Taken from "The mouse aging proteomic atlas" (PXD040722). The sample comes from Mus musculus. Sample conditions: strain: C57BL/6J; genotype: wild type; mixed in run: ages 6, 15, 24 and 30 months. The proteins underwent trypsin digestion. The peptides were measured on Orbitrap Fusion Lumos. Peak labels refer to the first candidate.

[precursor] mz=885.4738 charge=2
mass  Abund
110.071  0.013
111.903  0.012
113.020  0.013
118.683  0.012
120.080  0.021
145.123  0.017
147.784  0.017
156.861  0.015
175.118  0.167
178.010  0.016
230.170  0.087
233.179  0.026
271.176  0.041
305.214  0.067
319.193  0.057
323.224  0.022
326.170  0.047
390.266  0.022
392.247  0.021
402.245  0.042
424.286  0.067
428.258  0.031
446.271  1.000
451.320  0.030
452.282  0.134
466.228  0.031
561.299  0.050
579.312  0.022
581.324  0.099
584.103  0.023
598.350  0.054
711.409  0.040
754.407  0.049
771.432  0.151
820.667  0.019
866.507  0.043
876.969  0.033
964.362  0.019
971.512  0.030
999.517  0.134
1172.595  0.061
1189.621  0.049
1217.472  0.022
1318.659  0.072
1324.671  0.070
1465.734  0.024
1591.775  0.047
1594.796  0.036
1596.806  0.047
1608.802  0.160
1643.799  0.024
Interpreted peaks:
120.080	imm F
175.118	y1
271.176	y2-NH3
305.214	cleaved tag
326.170	int. DLP
424.286	a1
428.258	y4-H2O
446.271	y4
452.282	b1
561.299	y5
581.324	b2
754.407	y7-NH3
771.432	y7
866.507	y8-H2O
971.512	a5
999.517	b5
1172.595	y10-NH3
1189.621	y10
1318.659	y11
1324.671	b8
Rank 1: (tmtpro)-FEW(kyn)DLPLDGTLR
Certainty: good
Alternative assignments: nothing close
Modifications: a TMTpro tag on the N-terminus and oxidation to kynurenine on W3; Formula: C75[13C]7H125N17[15N]2O24; Error: +0.6 ppm; Source protein: Extended synaptotagmin-1 (Esyt1, Q3U7R1); Location: 1029-1040; Species: Mus musculus; Neutral mass: 1768.933 Da; Order not fixed by the main ion series: W3-L5, P6-L7, G9-L11